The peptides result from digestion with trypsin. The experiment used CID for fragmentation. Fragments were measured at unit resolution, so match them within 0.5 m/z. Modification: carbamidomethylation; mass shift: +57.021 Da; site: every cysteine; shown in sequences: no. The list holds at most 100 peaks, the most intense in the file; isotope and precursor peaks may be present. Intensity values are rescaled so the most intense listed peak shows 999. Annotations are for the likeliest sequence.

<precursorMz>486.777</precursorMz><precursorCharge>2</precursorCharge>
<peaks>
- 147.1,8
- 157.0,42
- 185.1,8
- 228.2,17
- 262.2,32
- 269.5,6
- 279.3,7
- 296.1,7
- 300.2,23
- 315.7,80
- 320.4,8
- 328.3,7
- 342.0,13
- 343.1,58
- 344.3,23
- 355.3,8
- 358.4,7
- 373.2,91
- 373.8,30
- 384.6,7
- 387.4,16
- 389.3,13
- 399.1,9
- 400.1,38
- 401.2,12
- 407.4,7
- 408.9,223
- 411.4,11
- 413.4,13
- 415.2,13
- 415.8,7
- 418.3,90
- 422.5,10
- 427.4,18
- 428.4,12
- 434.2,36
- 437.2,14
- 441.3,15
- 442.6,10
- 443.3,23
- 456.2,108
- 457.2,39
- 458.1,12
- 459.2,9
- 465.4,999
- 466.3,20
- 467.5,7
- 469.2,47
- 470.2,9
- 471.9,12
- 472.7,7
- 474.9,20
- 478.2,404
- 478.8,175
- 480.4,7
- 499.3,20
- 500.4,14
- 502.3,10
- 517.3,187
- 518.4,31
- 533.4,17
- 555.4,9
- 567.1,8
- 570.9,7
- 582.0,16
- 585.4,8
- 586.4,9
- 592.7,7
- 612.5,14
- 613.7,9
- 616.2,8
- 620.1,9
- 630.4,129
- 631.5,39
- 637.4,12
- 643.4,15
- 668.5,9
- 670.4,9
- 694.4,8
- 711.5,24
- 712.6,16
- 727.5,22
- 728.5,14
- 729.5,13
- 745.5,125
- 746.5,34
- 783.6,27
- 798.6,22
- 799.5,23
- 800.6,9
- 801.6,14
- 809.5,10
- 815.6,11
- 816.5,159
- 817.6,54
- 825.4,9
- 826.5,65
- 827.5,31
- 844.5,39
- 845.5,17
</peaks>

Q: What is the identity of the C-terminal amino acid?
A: The residue is lysine (K).

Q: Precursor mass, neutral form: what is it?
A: The expression (m/z − 1.00728) × 2 evaluates to 971.539 Da.

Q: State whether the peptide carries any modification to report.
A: Yep: carbamylation on the N-terminus.

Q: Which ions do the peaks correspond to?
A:
157.0  b1
262.2  y2
315.7  y5++
343.1  b3
373.2  y6++
408.9  y7++
418.3  y3
456.2  b4
457.2  b4 isotope
478.2  parent-H2O++
499.3  y4-H2O
517.3  y4
518.4  y4 isotope
630.4  y5
631.5  y5 isotope
711.5  b6
727.5  y6-H2O
745.5  y6
746.5  y6 isotope
799.5  y7-NH3
800.6  y7-NH3 isotope
816.5  y7
817.6  y7 isotope
826.5  b7
827.5  b7 isotope

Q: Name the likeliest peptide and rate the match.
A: [+43.0058]-IADLVRDK [85%]

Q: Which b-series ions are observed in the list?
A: b1, b3, b4, b6 and b7.

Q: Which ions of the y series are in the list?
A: y2, y3, y4, y5, y6 and y7.

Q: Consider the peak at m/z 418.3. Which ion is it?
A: The ion at m/z 418.3 is y3, corresponding to the last 3 residues (RDK), charge 1+.